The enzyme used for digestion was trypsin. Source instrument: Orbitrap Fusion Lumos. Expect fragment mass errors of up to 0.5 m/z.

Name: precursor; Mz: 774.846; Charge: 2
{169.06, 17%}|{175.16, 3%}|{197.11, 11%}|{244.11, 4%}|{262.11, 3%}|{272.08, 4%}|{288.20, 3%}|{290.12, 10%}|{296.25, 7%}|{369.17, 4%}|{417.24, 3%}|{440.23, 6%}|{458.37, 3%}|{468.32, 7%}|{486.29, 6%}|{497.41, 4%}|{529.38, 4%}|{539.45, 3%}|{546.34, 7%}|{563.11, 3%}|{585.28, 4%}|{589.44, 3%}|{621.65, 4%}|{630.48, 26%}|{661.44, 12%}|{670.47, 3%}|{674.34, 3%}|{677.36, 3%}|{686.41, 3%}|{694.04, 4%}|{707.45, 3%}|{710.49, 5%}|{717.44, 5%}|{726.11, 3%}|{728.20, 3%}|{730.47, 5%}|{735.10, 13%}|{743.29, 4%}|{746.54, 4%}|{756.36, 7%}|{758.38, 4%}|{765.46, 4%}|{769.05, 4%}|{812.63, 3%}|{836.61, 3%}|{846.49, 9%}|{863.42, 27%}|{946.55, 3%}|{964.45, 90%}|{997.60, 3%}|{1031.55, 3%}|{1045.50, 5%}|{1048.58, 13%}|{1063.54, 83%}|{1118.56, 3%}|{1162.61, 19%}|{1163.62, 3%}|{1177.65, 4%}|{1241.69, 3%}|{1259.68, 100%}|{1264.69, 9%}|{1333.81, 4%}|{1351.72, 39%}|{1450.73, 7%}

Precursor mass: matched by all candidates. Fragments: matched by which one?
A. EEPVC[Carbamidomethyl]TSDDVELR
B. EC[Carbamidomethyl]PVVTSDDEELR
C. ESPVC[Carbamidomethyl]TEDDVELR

B

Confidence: very strong, 99%
Labelled peaks:
- 175.16: y1
- 262.11: a2
- 272.08: b2-H2O
- 288.20: y2
- 290.12: b2
- 369.17: b3-H2O
- 417.24: y3
- 458.37: a4
- 468.32: b4-H2O
- 486.29: b4
- 529.38: y4-NH3
- 546.34: y4
- 585.28: b5
- 630.48: y11 2+
- 661.44: y5
- 686.41: b6
- 710.49: y12 2+
- 758.38: y6-H2O
- 846.49: y7-NH3
- 863.42: y7
- 946.55: y8-H2O
- 964.45: y8
- 1045.50: y9-H2O
- 1063.54: y9
- 1162.61: y10
- 1163.62: y10 isotope
- 1241.69: y11-H2O
- 1259.68: y11